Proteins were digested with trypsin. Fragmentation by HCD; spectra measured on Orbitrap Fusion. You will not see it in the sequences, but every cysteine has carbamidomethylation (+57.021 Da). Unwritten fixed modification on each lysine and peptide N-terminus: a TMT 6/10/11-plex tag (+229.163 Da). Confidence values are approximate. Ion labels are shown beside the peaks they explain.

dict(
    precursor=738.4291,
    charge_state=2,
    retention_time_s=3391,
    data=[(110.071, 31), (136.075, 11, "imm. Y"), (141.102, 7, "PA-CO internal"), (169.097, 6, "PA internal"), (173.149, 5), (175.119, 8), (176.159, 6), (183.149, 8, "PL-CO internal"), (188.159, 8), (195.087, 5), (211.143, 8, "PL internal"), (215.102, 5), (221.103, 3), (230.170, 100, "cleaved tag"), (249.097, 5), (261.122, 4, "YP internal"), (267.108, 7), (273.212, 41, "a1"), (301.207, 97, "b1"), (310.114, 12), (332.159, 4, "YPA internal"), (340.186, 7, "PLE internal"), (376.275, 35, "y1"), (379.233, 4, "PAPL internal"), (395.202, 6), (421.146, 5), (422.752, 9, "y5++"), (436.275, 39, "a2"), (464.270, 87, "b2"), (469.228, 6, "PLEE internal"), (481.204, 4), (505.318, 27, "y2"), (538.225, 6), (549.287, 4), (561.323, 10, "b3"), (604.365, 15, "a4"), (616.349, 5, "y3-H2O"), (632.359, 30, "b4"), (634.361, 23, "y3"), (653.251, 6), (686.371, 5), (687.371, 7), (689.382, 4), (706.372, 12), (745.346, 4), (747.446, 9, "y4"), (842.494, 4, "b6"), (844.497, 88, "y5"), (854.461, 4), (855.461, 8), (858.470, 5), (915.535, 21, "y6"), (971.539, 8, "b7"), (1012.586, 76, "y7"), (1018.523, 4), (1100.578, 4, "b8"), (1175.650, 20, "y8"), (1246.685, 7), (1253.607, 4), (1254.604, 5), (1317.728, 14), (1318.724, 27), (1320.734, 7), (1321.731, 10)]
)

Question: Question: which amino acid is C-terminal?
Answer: Lysine (K).

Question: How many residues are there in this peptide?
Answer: A total of 9 residues.

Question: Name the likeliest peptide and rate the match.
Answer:
- AYPAPLEEK (0.99)

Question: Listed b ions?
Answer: b1, b2, b3, b4, b6, b7 and b8.

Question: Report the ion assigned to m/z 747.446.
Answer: What appears at m/z 747.446 is y4, namely the last 4 residues (LEEK), charge 1+.